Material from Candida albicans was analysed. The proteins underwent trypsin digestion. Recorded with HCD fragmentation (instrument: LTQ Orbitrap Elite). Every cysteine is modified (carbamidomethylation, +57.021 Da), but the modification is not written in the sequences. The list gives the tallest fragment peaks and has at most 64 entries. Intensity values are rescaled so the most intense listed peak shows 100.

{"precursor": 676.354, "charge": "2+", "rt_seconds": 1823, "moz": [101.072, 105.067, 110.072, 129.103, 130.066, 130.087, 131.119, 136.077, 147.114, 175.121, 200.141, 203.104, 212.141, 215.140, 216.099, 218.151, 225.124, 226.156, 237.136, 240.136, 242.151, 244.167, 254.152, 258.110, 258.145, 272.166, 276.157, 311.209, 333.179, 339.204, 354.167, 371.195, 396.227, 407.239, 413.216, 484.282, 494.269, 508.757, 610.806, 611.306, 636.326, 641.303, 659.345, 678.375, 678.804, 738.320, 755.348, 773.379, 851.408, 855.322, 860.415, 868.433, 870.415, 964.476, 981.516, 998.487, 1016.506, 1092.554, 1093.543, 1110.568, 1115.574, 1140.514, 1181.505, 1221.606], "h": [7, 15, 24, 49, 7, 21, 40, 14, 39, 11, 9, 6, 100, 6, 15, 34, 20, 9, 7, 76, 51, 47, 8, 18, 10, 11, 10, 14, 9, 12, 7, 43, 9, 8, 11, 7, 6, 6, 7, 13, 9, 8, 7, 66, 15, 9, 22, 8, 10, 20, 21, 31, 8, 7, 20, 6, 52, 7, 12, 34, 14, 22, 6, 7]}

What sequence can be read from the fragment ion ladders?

The neutral mass calculated from the precursor m/z 676.354 and charge 2+ is 1350.693 Da.

y series, read from the C-terminus, beginning at water plus a proton (19.018):
y1 147.114: +128.096 = K
y2 276.157: +129.043 = E
y3 413.216: +137.059 = H
y5 641.303: +228.087 = a gap consistent with M + P, or N + N
y6 755.348: +114.045 = N
y7 868.433: +113.085 = L/I
y8 981.516: +113.083 = L/I
y9 1110.568: +129.052 = E
From the final y ion to the full peptide (MH+): 241.13 = a gap consistent with L/I + Q

The b series is read from the N-terminus and starts from a proton (1.007):
b2 242.151: +241.144 = a gap consistent with L/I + Q
b3 371.195: +129.044 = E
b4 484.282: +113.087 = L/I

Together the steps give [gap 241.144]ELLN[gap 228.087]HEK, with each open stretch written as its mass. I and L are not distinguished.

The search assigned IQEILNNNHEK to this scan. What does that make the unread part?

- IQ: calculated 241.143, observed 241.144
- NN: calculated 228.086, observed 228.087
Its calculated mass is 1350.689 Da, and the precursor gives 1350.693.

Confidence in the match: 99%
Annotated peaks:
- imm. Q, 101.072
- imm. H, 110.072
- y1-18, 129.103
- y1-17, 130.087
- y1, 147.114
- b2-17, 225.124
- b2, 242.151
- y2-18, 258.145
- y2, 276.157
- b3-17, 354.167
- b3, 371.195
- y3, 413.216
- b4, 484.282
- y10-18^2+, 610.806
- y10-17^2+, 611.306
- y5, 641.303
- y6-17, 738.320
- y6, 755.348
- y7-17, 851.408
- y7, 868.433
- y8, 981.516
- y9-18, 1092.554
- y9-17, 1093.543
- y9, 1110.568